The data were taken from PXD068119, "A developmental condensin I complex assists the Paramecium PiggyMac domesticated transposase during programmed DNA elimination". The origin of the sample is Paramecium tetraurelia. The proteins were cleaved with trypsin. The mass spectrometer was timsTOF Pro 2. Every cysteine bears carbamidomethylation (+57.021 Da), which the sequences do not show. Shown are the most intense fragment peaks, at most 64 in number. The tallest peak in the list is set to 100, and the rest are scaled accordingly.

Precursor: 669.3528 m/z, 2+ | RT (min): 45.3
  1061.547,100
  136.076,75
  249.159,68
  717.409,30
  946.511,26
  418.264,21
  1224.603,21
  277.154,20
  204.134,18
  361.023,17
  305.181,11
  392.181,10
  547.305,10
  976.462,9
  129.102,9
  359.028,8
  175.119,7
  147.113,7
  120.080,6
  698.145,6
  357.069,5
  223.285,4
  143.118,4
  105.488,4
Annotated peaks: {"y1 +K": 147.113, "y2 +G": 204.134, "y3 +T": 305.181, "y4 +L": 418.264, "y5 +E": 547.305, "y7 +GI": 717.409, "y9 +TQ": 946.511, "y10 +D": 1061.547, "y11 +Y": 1224.603, "b2 +IY": 277.154, "b3 +D": 392.181, "y1-18": 129.102, "a2": 249.159, "imm(Y)": 136.076}
Match: IYDTQGIELTGK (very high)
Formula: C59H96N14O21; Calculated mass: 1336.6874 Da; Matched intensity: 86%; Bonds covered: 9 of 11; Protein match: Uncharacterized protein (GSPATT00020364001, A0DUH5); Position in protein: 109-120; Taxon: Paramecium tetraurelia